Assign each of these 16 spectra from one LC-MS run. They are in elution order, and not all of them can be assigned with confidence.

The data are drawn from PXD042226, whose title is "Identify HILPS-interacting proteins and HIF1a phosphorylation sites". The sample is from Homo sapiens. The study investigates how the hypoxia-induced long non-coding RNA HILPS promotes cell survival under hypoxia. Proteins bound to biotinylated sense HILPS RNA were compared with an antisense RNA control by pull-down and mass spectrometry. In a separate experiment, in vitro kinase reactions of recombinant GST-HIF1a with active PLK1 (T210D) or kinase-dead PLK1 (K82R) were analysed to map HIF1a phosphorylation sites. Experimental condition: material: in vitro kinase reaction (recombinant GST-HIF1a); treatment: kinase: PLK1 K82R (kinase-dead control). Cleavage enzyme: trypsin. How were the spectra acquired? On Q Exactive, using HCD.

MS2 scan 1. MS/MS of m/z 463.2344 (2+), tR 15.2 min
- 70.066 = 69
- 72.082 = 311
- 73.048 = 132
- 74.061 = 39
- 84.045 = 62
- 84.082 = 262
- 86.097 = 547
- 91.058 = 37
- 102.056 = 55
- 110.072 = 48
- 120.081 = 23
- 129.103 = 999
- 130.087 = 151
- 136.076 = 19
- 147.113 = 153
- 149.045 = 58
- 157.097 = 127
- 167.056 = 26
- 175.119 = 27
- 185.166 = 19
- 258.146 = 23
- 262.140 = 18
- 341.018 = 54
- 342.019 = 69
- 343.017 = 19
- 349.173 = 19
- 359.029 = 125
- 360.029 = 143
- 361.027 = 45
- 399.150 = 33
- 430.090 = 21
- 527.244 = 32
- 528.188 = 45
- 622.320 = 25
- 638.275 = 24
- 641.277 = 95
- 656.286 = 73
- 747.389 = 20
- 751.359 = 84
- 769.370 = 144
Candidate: GVIEQTEK, carrying a sodium ion in place of a proton (+21.982 Da) at an undetermined site
Probability: 40%
Fragment ions: 72.08: immonium V, 74.06: immonium T, 84.05: immonium E-H2O, 84.08: immonium K-NH3, 86.10: immonium L/I, 102.06: immonium E, 129.10: a2, 130.09: y1-NH3, 147.11: y1, 157.10: b2, 258.15: y2-H2O, 638.28: y5-H2O, 656.29: y5, 751.36: y6-H2O, 769.37: y6

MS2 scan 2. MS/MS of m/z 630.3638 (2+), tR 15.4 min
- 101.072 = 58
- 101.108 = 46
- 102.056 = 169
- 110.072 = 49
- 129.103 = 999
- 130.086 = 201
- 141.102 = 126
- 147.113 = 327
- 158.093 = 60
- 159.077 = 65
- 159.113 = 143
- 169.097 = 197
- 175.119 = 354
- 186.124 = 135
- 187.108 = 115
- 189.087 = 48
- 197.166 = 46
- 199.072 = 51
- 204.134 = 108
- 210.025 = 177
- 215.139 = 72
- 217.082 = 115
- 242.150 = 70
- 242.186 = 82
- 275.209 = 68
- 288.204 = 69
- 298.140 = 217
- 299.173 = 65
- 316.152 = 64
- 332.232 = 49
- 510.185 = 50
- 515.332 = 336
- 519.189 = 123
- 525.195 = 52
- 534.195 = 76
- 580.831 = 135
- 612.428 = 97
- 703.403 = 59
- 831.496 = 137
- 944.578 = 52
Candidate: VSELKE(cam)ELKK
Probability: 30%
Next best: VSELKEE(cam)LKK, probability 30%; VSELKEELK(cam)K, probability 15%
These differ only in where the modification sits.
Fragment ions, taking the likeliest candidate: 101.11: immonium K, 102.06: immonium E, 129.10: y1-H2O, 130.09: y1-NH3, 147.11: y1, 159.11: a2, 169.10: b2-H2O, 187.11: b2, 275.21: y2, 298.14: b3-H2O, 316.15: b3, 580.83: y9^2+, 703.40: y5, 831.50: y6, 944.58: y7

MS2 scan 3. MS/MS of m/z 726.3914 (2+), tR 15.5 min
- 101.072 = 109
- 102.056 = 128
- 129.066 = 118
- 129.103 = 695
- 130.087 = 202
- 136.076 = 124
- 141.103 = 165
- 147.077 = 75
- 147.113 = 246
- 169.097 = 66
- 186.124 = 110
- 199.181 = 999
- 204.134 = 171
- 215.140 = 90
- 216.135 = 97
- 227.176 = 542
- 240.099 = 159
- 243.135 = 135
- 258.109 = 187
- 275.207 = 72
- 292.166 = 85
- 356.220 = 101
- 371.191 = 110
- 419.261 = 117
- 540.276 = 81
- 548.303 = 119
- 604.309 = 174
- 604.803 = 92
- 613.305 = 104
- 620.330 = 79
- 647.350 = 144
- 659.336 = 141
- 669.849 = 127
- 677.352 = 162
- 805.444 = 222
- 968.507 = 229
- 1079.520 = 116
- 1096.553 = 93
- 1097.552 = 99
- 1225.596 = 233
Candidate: LLEQYKEESK(cam)K
Probability: 35%
Next best: LLEQYKEE(cam)SKK, probability 25%
These differ only in where the modification sits.
Fragment ions, taking the likeliest candidate: 101.07: immonium Q, 102.06: immonium E, 129.10: y1-H2O, 130.09: y1-NH3, 136.08: immonium Y, 147.11: y1, 199.18: a2, 215.14: internal LE-CO, 227.18: b2, 240.10: internal EQ-H2O, 243.14: internal LE, 258.11: internal EQ, 292.17: internal YK, 356.22: b3, 371.19: internal LEQ, 419.26: y3, 540.28: y8-NH3^2+, 548.30: y4, 604.31: y9-H2O^2+, 604.80: y9-NH3^2+, 613.31: y9^2+, 647.35: b5, 659.34: y5-H2O, 669.85: y10^2+, 677.35: y5, 805.44: y6, 968.51: y7, 1079.52: y8-NH3, 1096.55: y8, 1097.55: y8 13C, 1225.60: y9

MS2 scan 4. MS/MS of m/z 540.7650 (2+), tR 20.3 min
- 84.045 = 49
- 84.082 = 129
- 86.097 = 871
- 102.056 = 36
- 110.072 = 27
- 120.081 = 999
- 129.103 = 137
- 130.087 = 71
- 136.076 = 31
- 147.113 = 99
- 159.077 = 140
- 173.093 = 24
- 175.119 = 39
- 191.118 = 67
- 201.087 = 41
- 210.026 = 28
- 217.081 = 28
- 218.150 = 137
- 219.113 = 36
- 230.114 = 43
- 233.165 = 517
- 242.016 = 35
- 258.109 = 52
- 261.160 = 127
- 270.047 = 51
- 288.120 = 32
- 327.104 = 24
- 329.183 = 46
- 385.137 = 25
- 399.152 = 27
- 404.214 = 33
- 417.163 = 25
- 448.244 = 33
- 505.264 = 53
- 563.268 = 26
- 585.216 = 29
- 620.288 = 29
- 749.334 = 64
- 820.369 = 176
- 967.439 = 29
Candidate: LFAEDTE(cam)AK
Probability: 65%
Next best: LFAE(cam)DTEAK, probability 5%
These differ only in where the modification sits.
Fragment ions, taking the likeliest candidate: 84.05: immonium E-H2O, 84.08: immonium K-NH3, 86.10: immonium L/I, 102.06: immonium E, 120.08: immonium F, 129.10: y1-H2O, 130.09: y1-NH3, 147.11: y1, 173.09: internal AE-CO, 191.12: internal FA-CO, 201.09: internal AE, 217.08: internal DT, 218.15: y2, 219.11: internal FA, 230.11: internal E(cam)A-CO, 233.17: a2, 258.11: internal E(cam)A, 261.16: b2, 288.12: internal TE(cam), 404.21: y3, 417.16: internal AEDT, 505.26: y4, 620.29: y5, 749.33: y6, 820.37: y7, 967.44: y8

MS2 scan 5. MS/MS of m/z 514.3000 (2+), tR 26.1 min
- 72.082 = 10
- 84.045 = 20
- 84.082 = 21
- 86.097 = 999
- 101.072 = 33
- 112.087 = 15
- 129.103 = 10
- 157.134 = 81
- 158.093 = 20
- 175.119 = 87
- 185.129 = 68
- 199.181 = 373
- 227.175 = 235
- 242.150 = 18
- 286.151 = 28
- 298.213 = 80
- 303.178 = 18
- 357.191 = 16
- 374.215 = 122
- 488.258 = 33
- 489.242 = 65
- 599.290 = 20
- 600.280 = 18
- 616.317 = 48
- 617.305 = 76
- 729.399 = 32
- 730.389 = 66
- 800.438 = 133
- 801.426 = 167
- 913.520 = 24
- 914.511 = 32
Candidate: ILALQN(deam)AQR
Probability: 90%
Next best: ILALQ(deam)NAQR, probability 5%
These differ only in where the modification sits.
Modified residues: deamidation on N6; Error: +3.2 ppm; Protein: Hypoxia-inducible factor 1-alpha (HIF1A, Q16665)
Fragment ions, taking the likeliest candidate: 84.05: immonium Q-NH3, 86.10: immonium L/I, 101.07: immonium Q, 112.09: immonium R-NH3, 157.13: internal LA-CO, 158.09: y1-NH3, 175.12: y1, 185.13: internal LA, 199.18: a2, 227.18: b2, 242.15: internal LQ, 286.15: y2-NH3, 298.21: b3, 303.18: y2, 357.19: y3-NH3, 374.22: y3, 489.24: y4, 600.28: y5-NH3, 617.31: y5, 730.39: y6, 801.43: y7, 914.51: y8

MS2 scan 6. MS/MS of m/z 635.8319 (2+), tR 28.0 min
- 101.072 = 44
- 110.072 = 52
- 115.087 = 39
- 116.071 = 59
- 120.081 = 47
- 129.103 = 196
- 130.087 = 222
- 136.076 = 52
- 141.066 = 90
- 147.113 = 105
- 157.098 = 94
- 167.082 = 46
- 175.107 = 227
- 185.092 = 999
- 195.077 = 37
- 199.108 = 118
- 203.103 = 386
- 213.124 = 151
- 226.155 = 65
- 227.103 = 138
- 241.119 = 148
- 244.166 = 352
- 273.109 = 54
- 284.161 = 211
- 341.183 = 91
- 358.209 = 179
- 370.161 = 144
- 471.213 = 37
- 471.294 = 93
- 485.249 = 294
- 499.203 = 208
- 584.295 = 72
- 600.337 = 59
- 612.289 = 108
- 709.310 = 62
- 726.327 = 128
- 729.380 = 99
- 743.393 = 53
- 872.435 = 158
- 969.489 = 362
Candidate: TTVPE(me)EELNPK
Probability: 45%
Next best: TTVPEE(me)ELNPK, probability 40%
These differ only in where the modification sits.
Protein: Hypoxia-inducible factor 1-alpha (HIF1A, Q16665)
Fragment ions, taking the likeliest candidate: 129.10: y1-H2O, 130.09: y1-NH3, 147.11: y1, 175.11: a2, 185.09: b2-H2O, 203.10: b2, 213.12: internal PE(me)-CO, 226.16: y2-H2O, 241.12: internal PE(me), 244.17: y2, 273.11: internal E(me)E, 284.16: b3-H2O, 341.18: y3-NH3, 358.21: y3, 370.16: internal PE(me)E, 471.29: y4, 485.25: y8^2+, 499.20: internal PE(me)EE, 600.34: y5, 612.29: internal PE(me)EEL, 726.33: internal PE(me)EELN, 729.38: y6, 872.44: y7, 969.49: y8

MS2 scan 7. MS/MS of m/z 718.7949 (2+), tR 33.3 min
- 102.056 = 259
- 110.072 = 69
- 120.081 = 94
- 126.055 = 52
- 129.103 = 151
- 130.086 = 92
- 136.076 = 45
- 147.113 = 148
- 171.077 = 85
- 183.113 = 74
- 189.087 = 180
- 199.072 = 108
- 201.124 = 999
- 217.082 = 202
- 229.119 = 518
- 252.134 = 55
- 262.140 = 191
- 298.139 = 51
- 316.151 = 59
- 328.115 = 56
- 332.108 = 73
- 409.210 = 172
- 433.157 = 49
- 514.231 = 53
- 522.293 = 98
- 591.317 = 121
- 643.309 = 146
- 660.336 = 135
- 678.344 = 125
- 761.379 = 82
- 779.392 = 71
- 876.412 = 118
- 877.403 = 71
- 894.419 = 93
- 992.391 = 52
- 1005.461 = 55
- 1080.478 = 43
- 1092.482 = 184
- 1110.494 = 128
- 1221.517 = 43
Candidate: VESEDTSS(ph)LFDK
Probability: 85%
Next best: VESEDTS(ph)SLFDK, probability 15%
These differ only in where the modification sits.
Modified residues: phosphorylation on S8; Error: -0.2 ppm; Protein: Hypoxia-inducible factor 1-alpha (HIF1A, Q16665)
Fragment ions, taking the likeliest candidate: 102.06: immonium E, 120.08: immonium F, 129.10: y1-H2O, 130.09: y1-NH3, 147.11: y1, 171.08: internal TS-H2O, 189.09: internal TS, 199.07: internal ES-H2O, 201.12: a2, 217.08: internal ES, 229.12: b2, 262.14: y2, 298.14: b3-H2O, 316.15: b3, 332.11: internal SED, 409.21: y3, 433.16: internal SEDT, 522.29: y4, 591.32: y5-H3PO4, 678.34: y6-H3PO4, 779.39: y7-H3PO4, 894.42: y8-H3PO4, 992.39: y8, 1110.49: y10-H3PO4

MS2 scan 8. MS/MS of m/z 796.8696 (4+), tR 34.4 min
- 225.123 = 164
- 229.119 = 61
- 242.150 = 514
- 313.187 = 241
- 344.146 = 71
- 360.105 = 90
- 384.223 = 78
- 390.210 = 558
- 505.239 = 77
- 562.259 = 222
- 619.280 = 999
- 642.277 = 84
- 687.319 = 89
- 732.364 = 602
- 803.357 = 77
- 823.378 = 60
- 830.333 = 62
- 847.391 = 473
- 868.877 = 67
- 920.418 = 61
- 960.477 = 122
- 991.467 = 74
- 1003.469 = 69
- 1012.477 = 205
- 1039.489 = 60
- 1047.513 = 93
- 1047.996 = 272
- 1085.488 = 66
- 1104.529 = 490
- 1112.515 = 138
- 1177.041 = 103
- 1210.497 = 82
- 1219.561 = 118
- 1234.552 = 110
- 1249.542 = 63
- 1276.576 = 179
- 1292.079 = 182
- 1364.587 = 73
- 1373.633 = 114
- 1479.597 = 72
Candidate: no reliable match

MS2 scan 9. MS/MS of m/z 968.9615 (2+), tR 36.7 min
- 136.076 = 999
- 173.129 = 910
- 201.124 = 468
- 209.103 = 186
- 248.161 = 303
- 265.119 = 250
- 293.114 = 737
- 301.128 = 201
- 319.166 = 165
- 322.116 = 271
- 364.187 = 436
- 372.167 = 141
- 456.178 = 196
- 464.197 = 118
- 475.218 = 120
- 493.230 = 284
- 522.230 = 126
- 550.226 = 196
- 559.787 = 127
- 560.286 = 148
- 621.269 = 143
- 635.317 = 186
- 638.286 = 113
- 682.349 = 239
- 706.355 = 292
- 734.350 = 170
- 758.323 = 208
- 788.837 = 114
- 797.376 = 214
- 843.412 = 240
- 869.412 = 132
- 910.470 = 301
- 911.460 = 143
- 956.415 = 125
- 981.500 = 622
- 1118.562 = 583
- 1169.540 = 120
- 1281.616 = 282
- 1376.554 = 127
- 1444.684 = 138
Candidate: SIYEYYHALDSD(-h2o)HLTK
Probability: 70%
Next best: SIYEYYHALDS(-h2o)DHLTK, probability 20%
These differ only in where the modification sits.
Protein: Hypoxia-inducible factor 1-alpha (HIF1A, Q16665)
Fragment ions, taking the likeliest candidate: 136.08: immonium Y, 173.13: a2, 201.12: b2, 209.10: internal HA, 248.16: y2, 265.12: internal YE-CO, 293.11: internal YE, 301.13: internal YH, 322.12: internal SD(-h2o)H, 364.19: b3, 372.17: internal YHA, 456.18: internal YEY, 475.22: b4-H2O, 493.23: b4, 559.79: y10^2+, 560.29: y10^2+ 13C, 638.29: b5-H2O, 682.35: y6, 788.84: b13^2+, 797.38: y7, 910.47: y8, 956.42: b7, 981.50: y9, 1118.56: y10, 1281.62: y11, 1444.68: y12

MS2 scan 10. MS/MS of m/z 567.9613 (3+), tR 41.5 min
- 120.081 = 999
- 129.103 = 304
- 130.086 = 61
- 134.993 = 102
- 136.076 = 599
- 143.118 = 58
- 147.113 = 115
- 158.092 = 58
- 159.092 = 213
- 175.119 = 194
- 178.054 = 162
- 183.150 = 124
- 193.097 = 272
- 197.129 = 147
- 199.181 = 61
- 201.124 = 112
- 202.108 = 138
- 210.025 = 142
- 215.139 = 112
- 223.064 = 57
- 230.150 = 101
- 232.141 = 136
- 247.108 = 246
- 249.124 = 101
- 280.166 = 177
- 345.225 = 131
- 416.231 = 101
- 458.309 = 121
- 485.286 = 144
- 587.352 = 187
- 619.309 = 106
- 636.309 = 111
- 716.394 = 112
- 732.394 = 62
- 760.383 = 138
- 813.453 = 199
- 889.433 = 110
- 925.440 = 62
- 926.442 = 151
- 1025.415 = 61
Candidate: KSTDQSLEPERLE(me)R
Probability: 30%
Fragment ions: 158.09: y1-NH3, 159.09: b3^2+, 175.12: y1, 587.35: y4, 636.31: b11^2+, 716.39: y5, 760.38: b7, 813.45: y6, 889.43: b8

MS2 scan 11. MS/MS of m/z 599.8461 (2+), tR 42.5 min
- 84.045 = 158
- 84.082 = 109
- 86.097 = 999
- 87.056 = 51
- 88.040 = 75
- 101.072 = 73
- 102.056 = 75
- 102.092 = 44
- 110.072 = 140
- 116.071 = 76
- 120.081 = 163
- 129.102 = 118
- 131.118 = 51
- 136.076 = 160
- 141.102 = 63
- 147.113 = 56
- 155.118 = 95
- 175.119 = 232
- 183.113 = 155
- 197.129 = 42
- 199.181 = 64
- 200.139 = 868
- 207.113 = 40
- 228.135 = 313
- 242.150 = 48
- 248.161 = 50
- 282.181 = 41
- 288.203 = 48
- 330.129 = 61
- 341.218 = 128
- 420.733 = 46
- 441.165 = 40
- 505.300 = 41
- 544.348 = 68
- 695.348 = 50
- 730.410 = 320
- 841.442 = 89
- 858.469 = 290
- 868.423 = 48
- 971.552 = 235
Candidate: NLLQGEE(me)LLR
Probability: 80%
Next best: NLLQGE(me)ELLR, probability 5%
These differ only in where the modification sits.
Protein: Hypoxia-inducible factor 1-alpha (HIF1A, Q16665)
Fragment ions, taking the likeliest candidate: 84.05: immonium E-H2O, 86.10: immonium L/I, 87.06: a1, 101.07: immonium Q, 102.06: immonium E, 175.12: y1, 200.14: a2, 228.14: b2, 242.15: internal LQ, 288.20: y2, 330.13: internal GEE(me), 341.22: b3, 420.73: y7-H2O^2+, 544.35: y4, 730.41: y6, 841.44: y7-NH3, 858.47: y7, 971.55: y8

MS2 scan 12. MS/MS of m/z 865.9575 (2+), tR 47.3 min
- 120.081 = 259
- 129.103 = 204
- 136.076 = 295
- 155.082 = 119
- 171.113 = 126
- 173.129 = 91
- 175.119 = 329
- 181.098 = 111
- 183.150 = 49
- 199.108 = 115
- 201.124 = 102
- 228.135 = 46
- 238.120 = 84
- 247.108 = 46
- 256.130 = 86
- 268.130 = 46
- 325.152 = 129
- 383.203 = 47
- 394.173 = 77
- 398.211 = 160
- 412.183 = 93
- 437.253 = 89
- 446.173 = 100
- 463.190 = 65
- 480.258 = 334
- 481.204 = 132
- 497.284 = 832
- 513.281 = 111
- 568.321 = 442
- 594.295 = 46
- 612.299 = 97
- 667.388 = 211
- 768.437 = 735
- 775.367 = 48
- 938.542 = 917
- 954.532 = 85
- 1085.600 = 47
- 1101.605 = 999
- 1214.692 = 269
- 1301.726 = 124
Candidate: no confident match

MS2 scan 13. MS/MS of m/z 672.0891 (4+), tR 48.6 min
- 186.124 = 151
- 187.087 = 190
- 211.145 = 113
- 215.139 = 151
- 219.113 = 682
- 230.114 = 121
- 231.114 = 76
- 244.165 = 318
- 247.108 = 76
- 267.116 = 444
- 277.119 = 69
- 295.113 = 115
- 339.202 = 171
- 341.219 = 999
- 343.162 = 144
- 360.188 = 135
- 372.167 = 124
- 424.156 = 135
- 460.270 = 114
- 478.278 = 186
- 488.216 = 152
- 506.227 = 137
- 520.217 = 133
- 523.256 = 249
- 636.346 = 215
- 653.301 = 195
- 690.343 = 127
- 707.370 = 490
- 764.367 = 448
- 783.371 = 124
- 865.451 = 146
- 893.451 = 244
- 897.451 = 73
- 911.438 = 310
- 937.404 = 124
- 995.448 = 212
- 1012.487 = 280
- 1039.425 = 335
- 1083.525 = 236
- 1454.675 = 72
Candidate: (cam)-SSKYIAWPLQGWQATFGGGDHPPK
Probability: 65%
Next best: SSK(cam)YIAWPLQGWQATFGGGDHPPK, probability 5%
These differ only in where the modification sits.
Fragment ions, taking the likeliest candidate: 211.15: internal PL, 244.17: y2, 339.20: internal PLQ, 341.22: y3, 343.16: b3-NH3, 360.19: b3, 372.17: internal QGW, 460.27: y4-H2O, 478.28: y4, 506.23: b4-NH3, 523.26: b4, 690.34: b6-NH3, 707.37: b6, 764.37: y8, 783.37: y15-NH3^2+, 893.45: b7, 911.44: y9, 995.45: y10-NH3, 1012.49: y10, 1083.53: y11, 1454.68: y14

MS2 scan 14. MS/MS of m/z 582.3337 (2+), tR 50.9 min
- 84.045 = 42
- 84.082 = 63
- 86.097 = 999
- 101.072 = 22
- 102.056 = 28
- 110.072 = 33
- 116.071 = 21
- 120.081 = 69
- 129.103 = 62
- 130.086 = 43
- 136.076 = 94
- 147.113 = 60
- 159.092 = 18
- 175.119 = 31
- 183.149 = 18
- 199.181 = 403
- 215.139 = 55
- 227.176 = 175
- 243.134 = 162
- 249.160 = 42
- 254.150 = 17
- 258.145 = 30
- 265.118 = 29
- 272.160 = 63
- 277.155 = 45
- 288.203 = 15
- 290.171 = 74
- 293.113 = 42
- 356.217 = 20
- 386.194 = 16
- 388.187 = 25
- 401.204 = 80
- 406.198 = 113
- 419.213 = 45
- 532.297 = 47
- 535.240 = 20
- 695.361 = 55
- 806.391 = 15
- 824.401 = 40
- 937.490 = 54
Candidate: LLLEYLEE(me)K
Probability: 90%
Modified residues: methylation on E8; Error: +3.7 ppm; Protein: Glutathione S-transferase class-mu 26 kDa isozyme (P08515)
Fragment ions: 84.05: immonium E-H2O, 84.08: immonium K-NH3, 86.10: immonium L/I, 102.06: immonium E, 129.10: y1-H2O, 130.09: y1-NH3, 136.08: immonium Y, 147.11: y1, 199.18: a2, 215.14: internal LE-CO, 227.18: b2, 243.13: internal LE, 249.16: internal YL-CO, 265.12: internal EY-CO, 272.16: y2-H2O, 277.16: internal YL, 290.17: y2, 293.11: internal EY, 356.22: internal LLE, 386.19: internal LEE(me), 388.19: internal LEY-H2O, 401.20: y3-H2O, 406.20: internal LEY, 419.21: y3, 532.30: y4, 535.24: internal EYLE, 695.36: y5, 806.39: y6-H2O, 824.40: y6, 937.49: y7

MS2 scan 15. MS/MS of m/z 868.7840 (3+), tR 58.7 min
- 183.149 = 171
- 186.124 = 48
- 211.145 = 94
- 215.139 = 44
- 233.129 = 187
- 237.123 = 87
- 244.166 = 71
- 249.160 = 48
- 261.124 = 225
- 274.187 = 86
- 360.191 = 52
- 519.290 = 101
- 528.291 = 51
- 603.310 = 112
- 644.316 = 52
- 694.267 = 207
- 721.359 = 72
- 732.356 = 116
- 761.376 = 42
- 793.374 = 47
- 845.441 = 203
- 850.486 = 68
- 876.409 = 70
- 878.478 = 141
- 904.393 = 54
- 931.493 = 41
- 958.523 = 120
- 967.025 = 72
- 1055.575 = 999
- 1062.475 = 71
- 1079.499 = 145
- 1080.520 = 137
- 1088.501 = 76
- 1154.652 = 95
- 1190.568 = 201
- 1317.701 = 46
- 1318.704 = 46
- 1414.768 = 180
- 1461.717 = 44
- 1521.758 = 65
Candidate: DSGPLSDPITGKPYVPLLEAEEVR plus a sodium ion in place of a proton (+21.982 Da), site not determined
Probability: 90%
Protein: ATP-dependent RNA helicase DHX30 (DHX30, Q7L2E3)
Fragment ions: 183.15: internal PL-CO, 186.12: internal GK, 211.15: internal PL, 215.14: internal IT, 233.13: internal PY-CO, 261.12: internal PY, 274.19: y2, 360.19: internal PYV, 519.29: y9-H2O^2+, 528.29: y9^2+, 603.31: y5, 644.32: b13^2+, 694.27: b7, 732.36: y6, 845.44: y7, 876.41: a9, 904.39: b9, 958.52: y8, 1055.58: y9, 1062.48: b11, 1154.65: y10, 1190.57: b12, 1317.70: y11, 1318.70: y11 13C, 1414.77: y12

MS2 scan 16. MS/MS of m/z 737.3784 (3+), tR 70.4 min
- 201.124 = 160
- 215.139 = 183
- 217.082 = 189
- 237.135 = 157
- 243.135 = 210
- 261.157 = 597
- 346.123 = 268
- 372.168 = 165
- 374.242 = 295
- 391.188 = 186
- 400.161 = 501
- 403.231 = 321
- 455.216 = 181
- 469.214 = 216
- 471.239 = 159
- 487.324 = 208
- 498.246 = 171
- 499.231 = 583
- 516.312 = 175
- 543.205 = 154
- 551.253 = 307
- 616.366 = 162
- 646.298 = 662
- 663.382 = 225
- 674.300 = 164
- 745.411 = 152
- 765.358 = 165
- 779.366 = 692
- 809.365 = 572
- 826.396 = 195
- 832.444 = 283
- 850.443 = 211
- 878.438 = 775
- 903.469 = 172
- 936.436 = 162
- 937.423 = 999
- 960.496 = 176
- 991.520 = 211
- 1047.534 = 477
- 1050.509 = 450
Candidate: N(deam)FHVFYQLLSGASEELLNK
Probability: 95%
Modified residues: deamidation on N1; Error: +3.5 ppm; Protein: Unconventional myosin-Ib (MYO1B, O43795)
Fragment ions: 201.12: internal LS, 215.14: internal EL-CO, 217.08: internal SE, 237.14: internal HV, 243.14: internal EL, 261.16: y2, 346.12: internal SEE, 372.17: a3, 374.24: y3, 400.16: b3, 469.21: b7^2+, 471.24: a4, 487.32: y4, 499.23: b4, 616.37: y5, 646.30: b5, 745.41: y6, 809.37: b6, 832.44: y7, 903.47: y8, 937.42: b7, 960.50: y9, 1047.53: y10, 1050.51: b8